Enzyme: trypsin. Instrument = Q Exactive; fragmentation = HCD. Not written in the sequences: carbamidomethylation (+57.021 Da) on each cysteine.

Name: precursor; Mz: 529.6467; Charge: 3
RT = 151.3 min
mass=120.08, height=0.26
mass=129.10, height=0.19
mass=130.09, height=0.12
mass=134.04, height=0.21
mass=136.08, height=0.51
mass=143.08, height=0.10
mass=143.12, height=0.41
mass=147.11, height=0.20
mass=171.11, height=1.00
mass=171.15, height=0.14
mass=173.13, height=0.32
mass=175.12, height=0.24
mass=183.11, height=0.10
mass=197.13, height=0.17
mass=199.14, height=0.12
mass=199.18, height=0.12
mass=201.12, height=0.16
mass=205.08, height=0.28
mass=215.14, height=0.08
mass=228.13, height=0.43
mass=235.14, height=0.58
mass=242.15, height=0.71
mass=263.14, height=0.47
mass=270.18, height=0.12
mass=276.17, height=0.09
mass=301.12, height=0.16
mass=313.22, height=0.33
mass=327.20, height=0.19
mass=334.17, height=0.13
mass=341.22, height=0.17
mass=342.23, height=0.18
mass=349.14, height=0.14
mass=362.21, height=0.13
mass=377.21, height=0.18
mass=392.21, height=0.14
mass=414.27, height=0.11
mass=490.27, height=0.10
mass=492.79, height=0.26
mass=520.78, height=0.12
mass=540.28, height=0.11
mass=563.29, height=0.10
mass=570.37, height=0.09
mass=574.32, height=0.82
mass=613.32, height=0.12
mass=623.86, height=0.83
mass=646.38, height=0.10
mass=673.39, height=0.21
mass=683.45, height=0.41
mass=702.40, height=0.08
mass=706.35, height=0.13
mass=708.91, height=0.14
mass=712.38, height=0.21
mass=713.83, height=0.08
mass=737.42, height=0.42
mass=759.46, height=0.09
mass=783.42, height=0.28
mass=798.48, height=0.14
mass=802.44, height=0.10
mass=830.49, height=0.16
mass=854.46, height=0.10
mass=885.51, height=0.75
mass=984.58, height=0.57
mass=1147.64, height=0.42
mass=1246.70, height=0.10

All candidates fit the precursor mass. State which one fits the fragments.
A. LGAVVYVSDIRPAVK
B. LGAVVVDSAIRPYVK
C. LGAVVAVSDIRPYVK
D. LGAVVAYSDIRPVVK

A. Matched b and y ions: 19 for A, 11 for B, 11 for C and 12 for D.

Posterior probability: 99%
Fragment matches: 147.11 y1; 414.27 y4; 570.37 y5; 683.45 y6; 342.23 y6++; 798.48 y7; 885.51 y8; 984.58 y9; 492.79 y9++; 1147.64 y10; 574.32 y10++; 1246.70 y11; 623.86 y11++; 673.39 y12++; 708.91 y13++; 737.42 y14++; 171.11 b2; 242.15 b3; 341.22 b4; 129.10 y1-H2O; 130.09 y1-NH3; 143.12 a2; 313.22 a4; 171.15 int(VV-CO); 199.14 int(VV); 228.13 int(GAV); 235.14 int(VY-CO); 263.14 int(VY); 270.18 int(AVV); 327.20 int(GAVV); 362.21 int(VVY); 136.08 Y immonium